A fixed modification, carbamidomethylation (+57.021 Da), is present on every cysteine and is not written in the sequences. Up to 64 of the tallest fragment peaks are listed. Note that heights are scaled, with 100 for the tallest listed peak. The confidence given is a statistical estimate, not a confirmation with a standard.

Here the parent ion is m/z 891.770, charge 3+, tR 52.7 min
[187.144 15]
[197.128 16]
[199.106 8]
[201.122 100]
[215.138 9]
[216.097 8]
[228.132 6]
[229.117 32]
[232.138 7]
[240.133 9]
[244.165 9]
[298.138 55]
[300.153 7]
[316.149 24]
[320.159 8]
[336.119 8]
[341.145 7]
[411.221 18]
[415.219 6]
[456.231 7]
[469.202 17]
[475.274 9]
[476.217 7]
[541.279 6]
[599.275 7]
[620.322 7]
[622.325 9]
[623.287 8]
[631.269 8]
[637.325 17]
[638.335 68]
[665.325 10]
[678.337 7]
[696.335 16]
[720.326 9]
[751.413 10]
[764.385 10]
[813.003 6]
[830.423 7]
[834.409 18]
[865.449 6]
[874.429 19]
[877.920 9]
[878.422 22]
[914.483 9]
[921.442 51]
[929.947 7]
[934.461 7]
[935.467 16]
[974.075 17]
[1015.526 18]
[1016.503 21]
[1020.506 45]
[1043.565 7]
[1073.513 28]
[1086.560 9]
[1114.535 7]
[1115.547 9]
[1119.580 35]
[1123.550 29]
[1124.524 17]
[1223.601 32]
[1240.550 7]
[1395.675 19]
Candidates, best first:
#1 DISLVDYIACKGDHATYLPHTAGR [90%]
Modified residues: only the fixed ones | Molecular formula: C117H181N33O37S | Calculated monoisotopic mass: 2672.3017 Da | Explained intensity: 42% | Cleavages seen: 13 of 23 | Protein: Small ribosomal subunit protein uS7 domain-containing protein (PHATRDRAFT_29097, B7G544) | Neutral mass: 2672.288 Da | Order not shown by the fragments: D1-I2, L4-V5, D6-Y7, A9-K11, G12-H14, H20-A22, G23-R24
Matched peaks: 232.138 -> y2, 541.279 -> y5, 638.335 -> y6, 751.413 -> y7, 914.483 -> y8, 1015.526 -> y9, 1086.560 -> y10, 1395.675 -> y13, 877.920 -> y16 2+, 934.461 -> y17 2+, 1073.513 -> y19 2+, 229.117 -> b2, 316.149 -> b3, 620.322 -> y6-H2O, 1114.535 -> y20-NH3 2+, 298.138 -> b3-H2O, 411.221 -> b4-H2O, 201.122 -> a2, 415.219 -> internal-SLVD

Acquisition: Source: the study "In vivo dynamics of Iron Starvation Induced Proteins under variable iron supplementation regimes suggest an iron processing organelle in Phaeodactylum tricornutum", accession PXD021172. Origin (species): Phaeodactylum tricornutum. The digesting enzyme was trypsin. The mass spectrometer used for acquisition was Q Exactive Plus.